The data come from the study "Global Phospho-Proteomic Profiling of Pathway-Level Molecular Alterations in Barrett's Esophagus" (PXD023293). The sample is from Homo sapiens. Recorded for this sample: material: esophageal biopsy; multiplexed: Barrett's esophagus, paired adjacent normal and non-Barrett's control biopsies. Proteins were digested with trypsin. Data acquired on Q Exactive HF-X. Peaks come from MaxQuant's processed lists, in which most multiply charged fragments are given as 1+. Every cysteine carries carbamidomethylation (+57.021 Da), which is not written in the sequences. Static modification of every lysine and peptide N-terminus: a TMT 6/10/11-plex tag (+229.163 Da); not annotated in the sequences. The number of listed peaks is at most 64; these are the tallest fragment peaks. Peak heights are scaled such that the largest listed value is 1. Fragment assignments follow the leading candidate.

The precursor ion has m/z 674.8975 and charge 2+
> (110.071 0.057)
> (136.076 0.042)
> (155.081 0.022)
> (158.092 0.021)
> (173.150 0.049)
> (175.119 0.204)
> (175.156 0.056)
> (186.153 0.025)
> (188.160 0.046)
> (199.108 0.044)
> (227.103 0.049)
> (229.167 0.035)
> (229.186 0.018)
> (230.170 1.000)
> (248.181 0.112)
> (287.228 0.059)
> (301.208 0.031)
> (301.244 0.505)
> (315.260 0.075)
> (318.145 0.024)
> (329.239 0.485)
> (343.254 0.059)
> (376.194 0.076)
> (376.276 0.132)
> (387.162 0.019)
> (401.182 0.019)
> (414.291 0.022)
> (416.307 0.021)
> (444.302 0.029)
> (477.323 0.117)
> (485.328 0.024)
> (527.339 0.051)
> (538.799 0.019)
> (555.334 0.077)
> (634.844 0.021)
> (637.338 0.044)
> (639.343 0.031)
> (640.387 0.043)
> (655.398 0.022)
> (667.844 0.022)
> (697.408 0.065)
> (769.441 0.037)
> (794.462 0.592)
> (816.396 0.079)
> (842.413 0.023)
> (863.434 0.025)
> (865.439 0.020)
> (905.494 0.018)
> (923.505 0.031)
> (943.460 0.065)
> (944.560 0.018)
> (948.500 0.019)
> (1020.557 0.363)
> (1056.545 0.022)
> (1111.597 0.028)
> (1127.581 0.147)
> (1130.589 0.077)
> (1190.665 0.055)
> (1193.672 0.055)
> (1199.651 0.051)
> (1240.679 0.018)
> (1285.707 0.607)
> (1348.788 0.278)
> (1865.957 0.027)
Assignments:
m/z 376.276: y1
m/z 477.323: y2
m/z 640.387: y3
m/z 697.408: y4
m/z 794.462: y5
m/z 923.505: y6
m/z 1020.557: y7
m/z 329.239: b1
m/z 555.334: b3
m/z 905.494: y6-H2O
m/z 301.244: a1
m/z 527.339: a3
m/z 1348.788: prec
m/z 318.145: int PGY
m/z 136.076: Y immonium
m/z 230.170: whole tag
Possible sequences:
* VPEPGYTK 0.99
Formula: C57[13C]8H103N11[15N]2O17
Precursor mass error: +0.0 ppm
Bond coverage: 7 of 7
Protein's organism: Homo sapiens